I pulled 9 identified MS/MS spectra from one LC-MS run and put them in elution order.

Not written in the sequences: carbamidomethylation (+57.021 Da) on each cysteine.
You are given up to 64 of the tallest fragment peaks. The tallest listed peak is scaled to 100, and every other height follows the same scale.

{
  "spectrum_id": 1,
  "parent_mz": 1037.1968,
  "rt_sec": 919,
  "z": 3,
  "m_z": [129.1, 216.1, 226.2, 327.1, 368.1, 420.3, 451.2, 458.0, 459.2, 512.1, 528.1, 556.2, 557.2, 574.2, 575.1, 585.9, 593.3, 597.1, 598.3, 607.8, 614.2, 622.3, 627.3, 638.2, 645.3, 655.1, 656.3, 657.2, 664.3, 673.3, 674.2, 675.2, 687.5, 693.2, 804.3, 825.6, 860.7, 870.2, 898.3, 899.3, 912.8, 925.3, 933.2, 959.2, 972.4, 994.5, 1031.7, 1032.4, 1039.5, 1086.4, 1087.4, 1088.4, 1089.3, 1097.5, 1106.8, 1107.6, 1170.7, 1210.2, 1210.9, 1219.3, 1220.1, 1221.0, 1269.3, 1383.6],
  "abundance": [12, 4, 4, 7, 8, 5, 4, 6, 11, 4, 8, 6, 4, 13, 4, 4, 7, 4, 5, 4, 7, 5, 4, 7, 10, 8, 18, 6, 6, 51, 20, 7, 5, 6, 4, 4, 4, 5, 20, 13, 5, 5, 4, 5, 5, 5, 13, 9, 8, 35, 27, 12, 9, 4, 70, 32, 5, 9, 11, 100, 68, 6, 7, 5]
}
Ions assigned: y4 420.3 | y6 +TT 622.3 | y7 +A 693.2 | y12 1086.4 | y13++ +K 607.8 | y23++ 994.5 | y26++ +PGA 1106.8 | y28++ +GA 1170.7 | y29++ +P 1219.3 | b2 +SK 216.1 | b4 +EN 459.2 | b5 +D 574.2 | b6 +V 673.3 | b9 +PGA 898.3 | y1-H2O 129.1 | y11-NH3 972.4 | y26-H2O++ 1097.5 | y29-H2O++ 1210.2 | b3-H2O 327.1 | b5-H2O 556.2 | b6-NH3 656.3 | a6 645.3 | b5 isotope 575.1 | b6-NH3 isotope 657.2 | b6 isotope 674.2 | b9 isotope 899.3 | y12 isotope 1087.4
Proposed peptide: SKENDVPGAPGAAAAGTATASAKPGPAAATTTATK 0.90
Species: Drosophila melanogaster

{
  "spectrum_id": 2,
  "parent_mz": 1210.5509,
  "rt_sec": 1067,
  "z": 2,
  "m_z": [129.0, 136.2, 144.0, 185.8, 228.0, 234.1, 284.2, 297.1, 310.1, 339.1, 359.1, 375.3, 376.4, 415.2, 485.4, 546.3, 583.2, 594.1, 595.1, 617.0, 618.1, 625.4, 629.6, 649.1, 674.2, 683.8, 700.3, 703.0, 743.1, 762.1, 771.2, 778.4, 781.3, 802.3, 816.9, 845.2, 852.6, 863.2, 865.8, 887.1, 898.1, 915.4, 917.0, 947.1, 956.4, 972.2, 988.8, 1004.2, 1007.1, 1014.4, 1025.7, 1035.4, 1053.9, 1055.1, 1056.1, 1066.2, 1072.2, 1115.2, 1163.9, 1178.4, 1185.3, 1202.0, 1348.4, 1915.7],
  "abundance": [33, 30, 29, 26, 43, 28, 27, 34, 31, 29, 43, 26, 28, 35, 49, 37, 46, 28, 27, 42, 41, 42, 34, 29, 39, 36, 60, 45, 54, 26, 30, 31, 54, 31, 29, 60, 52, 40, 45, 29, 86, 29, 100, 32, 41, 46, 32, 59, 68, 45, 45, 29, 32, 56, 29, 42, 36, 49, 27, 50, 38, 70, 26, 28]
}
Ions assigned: y2 +SK 234.1 | y19++ 1053.9 | y1-H2O 129.0 | b3-H2O 297.1 | y11 or b13 1348.4 | immonium Y 136.2
Proposed peptide: KADTTTPTANAFESPYTQM[Oxidation]DSK 0.90
Species: Drosophila melanogaster

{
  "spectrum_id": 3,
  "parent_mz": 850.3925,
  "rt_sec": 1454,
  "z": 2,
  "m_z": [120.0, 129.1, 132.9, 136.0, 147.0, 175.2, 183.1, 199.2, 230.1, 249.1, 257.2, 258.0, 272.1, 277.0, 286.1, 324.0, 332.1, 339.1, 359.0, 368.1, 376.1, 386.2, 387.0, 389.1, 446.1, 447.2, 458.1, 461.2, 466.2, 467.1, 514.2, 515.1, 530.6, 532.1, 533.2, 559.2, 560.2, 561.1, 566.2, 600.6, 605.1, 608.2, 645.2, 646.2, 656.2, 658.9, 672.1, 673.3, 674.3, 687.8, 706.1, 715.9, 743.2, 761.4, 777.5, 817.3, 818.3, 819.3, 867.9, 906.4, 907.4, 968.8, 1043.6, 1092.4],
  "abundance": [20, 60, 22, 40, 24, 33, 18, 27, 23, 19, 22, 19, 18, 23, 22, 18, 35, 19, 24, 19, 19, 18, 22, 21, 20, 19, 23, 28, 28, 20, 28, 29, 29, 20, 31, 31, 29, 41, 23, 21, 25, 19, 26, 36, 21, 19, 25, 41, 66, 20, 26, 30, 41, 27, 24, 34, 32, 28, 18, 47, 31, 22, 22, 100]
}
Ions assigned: y1 +K 147.0 | y5 605.1 | y6 +T 706.1 | y8 +SL 906.4 | y9 +W 1092.4 | b3 +GNC 332.1 | b5 +YI 608.2 | y1-H2O 129.1 | y2-H2O 257.2 | immonium Y 136.0 | y8 isotope 907.4
Proposed peptide: GNCYIWSLTSQDQK 0.99
Species: Drosophila melanogaster

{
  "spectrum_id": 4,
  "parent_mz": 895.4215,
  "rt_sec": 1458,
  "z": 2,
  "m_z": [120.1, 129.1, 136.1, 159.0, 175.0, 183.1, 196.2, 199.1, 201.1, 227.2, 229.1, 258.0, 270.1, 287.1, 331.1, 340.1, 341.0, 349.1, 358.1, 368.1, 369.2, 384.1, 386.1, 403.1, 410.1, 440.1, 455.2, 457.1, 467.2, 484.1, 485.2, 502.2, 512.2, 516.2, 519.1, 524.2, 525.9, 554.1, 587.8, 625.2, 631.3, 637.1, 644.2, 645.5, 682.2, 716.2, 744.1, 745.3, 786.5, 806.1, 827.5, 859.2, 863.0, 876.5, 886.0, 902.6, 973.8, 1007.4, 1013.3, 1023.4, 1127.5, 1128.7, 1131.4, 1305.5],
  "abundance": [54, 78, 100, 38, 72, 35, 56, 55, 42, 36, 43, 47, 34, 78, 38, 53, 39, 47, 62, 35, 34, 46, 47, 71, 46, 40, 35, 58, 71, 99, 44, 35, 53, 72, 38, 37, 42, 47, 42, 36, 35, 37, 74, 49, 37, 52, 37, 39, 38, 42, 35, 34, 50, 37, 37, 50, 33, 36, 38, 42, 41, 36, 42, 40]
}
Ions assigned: y1 +R 175.0 | y3 +PM 403.1 | y4 +L 516.2 | y5 +D 631.3 | y8 +SAL 902.6 | y10 +ND 1131.4 | y12 +SS 1305.5 | b3 +GND 287.1 | b4 +V 386.1 | b4-H2O 368.1 | b5-H2O 467.2
Proposed peptide: GNDVVSSNDSALDLPMR 0.99
Species: Drosophila melanogaster

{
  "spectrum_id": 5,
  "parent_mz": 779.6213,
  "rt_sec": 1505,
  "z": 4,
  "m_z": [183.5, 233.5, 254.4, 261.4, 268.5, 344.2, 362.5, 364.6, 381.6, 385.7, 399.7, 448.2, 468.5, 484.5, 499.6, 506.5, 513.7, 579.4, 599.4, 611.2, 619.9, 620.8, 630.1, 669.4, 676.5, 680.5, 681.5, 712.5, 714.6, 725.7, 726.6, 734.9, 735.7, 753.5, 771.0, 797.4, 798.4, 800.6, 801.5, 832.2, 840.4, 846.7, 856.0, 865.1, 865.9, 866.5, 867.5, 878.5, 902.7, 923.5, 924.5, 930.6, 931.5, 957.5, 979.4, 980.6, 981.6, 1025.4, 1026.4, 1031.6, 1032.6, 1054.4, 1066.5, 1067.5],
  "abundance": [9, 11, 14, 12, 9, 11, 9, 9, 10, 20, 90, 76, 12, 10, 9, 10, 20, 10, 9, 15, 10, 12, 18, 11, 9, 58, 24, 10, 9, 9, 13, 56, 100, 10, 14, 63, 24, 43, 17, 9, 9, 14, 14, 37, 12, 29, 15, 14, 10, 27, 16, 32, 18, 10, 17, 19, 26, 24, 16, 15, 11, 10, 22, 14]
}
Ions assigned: y4 599.4 | y5 +L 712.5 | y6 +K 840.4 | y12++ 734.9 | y13++ +M 800.6 | y14++ +E 865.1 | y15++ +M 930.6 | y17++ +TT 1031.6 | y22+++ 846.7 | b7 753.5 | b8 +L 866.5 | b9 +G 923.5 | b10 +M 1054.4 | b5 or y9++ 579.4 | b8 isotope 867.5 | b9 isotope 924.5
Proposed peptide: ILHSQSSLGMTTMEMPLTDSDKLCTYR 0.99
Species: Drosophila melanogaster

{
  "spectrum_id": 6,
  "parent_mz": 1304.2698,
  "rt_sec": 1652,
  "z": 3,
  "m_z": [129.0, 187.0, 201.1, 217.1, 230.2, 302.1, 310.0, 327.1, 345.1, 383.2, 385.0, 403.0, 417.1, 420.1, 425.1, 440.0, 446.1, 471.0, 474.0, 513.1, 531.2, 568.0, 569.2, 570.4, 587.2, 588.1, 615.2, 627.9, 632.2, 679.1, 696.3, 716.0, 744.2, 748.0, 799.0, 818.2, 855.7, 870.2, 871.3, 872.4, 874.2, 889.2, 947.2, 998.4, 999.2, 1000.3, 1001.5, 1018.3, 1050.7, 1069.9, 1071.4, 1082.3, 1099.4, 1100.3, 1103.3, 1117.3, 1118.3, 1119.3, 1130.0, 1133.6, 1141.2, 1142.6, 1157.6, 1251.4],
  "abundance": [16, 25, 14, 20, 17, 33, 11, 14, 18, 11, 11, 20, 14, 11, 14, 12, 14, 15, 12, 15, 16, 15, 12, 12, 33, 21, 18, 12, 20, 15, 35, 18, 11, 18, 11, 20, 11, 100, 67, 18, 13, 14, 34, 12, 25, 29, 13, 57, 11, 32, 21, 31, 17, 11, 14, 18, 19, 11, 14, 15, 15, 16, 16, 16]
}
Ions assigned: y2 +YK 310.0 | y4 +NY 587.2 | y7 +PGE 870.2 | y8 +E 999.2 | b2 +DA 187.0 | b3 +D 302.1 | b4 +T 403.0 | b5 +Q 531.2 | b6 +T 632.2 | b8 +DA 818.2 | b9 +E 947.2 | b10 +A 1018.3 | b11 +V 1117.3 | b4-H2O 385.0 | b5-H2O 513.1 | b10-H2O 1000.3 | b11-H2O 1099.4 | y7 isotope 871.3
Proposed peptide: DADTQTDAEAVPLGNADKPITAEDLTSTAEPGENYYK 0.90
Species: Drosophila melanogaster

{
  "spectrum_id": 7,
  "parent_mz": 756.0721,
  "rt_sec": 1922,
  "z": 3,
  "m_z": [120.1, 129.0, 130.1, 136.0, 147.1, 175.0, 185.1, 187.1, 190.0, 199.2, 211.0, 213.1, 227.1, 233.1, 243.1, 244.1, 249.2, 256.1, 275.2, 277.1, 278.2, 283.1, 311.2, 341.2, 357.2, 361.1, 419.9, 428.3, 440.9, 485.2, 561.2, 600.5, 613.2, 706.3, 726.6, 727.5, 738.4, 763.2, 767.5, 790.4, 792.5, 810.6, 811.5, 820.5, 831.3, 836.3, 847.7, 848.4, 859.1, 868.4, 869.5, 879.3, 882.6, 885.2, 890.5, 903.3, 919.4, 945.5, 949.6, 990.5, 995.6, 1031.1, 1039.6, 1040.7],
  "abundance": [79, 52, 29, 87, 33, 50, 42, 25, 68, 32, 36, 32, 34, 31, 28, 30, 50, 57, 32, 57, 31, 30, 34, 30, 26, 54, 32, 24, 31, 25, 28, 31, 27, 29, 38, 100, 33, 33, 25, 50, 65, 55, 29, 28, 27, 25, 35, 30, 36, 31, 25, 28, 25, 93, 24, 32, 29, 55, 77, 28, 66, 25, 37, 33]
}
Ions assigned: y1 +R 175.0 | y6 790.4 | y7 +L 903.3 | y12+++ 485.2 | y13++ +M 792.5 | y15++ +GQ 885.2 | y16++ +E 949.6 | b3 +AAL 256.1 | a4 341.2 | immonium F 120.1
Proposed peptide: AALLEGQMPSVEHLNQLLFR 0.90

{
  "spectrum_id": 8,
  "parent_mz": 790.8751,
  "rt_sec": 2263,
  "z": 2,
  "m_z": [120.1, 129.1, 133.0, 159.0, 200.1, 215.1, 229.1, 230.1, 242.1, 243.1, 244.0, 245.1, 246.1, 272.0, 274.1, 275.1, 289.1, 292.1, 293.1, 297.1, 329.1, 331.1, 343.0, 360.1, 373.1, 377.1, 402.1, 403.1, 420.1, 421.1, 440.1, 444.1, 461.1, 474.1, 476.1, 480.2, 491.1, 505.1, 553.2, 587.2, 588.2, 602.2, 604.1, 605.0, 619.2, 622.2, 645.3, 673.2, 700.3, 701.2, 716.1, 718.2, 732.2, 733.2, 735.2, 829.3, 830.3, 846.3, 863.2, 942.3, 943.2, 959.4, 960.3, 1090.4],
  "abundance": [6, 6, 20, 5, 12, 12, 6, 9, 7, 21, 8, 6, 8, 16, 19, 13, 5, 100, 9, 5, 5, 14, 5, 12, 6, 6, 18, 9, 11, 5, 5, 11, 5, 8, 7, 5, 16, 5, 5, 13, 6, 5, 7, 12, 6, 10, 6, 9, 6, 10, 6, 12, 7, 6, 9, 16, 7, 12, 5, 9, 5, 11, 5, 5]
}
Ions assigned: y2 +CL 292.1 | y3 +Q 420.1 | y4 +A 491.1 | y5 +M 622.2 | y6 +L 735.2 | y8 +GA 863.2 | b2 +IE 243.1 | b4 +FD 505.1 | b5 +N 619.2 | b6 +V 718.2 | b8 +GA 846.3 | b9 +L 959.4 | b10 +M 1090.4 | y2-H2O 274.1 | y3-H2O 402.1 | y4-NH3 474.1 | y5-H2O 604.1 | b3-NH3 373.1 | b5-NH3 602.2 | b6-H2O 700.3 | b6-NH3 701.2 | b8-NH3 829.3 | a2 215.1 | immonium F 120.1 | b8-NH3 isotope 830.3 | b9 isotope 960.3
Proposed peptide: IEFDNVGALMAQCL 0.99
Species: Drosophila melanogaster

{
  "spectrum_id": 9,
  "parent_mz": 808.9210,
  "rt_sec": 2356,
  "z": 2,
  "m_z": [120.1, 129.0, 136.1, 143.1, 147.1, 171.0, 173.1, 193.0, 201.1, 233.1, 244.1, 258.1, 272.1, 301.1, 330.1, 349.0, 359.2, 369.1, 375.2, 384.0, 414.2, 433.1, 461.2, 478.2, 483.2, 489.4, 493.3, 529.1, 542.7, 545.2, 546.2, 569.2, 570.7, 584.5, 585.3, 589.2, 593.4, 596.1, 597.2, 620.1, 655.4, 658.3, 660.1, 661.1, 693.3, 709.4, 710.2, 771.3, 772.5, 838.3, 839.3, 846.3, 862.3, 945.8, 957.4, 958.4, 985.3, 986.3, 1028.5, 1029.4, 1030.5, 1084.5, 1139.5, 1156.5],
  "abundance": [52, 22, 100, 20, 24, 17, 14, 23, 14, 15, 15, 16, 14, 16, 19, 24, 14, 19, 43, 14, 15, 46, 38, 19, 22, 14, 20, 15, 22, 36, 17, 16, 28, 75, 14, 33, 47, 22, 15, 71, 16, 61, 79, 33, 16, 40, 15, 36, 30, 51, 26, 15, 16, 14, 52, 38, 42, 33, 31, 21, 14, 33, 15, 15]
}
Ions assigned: y1 +K 147.1 | y3 +VE 375.2 | y5 +GI 545.2 | y6 +I 658.3 | y7 +I 771.3 | y8 +W 957.4 | y9 +A 1028.5 | y10 +Q 1156.5 | b4 461.2 | b5 +Q 589.2 | b6 +A 660.1 | b7 +W 846.3 | y1-H2O 129.0 | y2-H2O 258.1 | a4 433.1 | immonium Y 136.1 | y5 isotope 546.2 | b6 isotope 661.1 | y8 isotope 958.4 | y9 isotope 1029.4
Proposed peptide: [Gln->pyro-Glu]-QEGYQAWIIGIVEK 0.99
Species: Drosophila melanogaster

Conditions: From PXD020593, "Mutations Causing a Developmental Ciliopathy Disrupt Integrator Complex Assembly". The study's record names Drosophila melanogaster and Homo sapiens. Experimental condition: strain: S2. Enzyme used for proteolysis: trypsin. For these measurements the instrument was Orbitrap Fusion. MS2 resolution: low (0.5 m/z tolerance).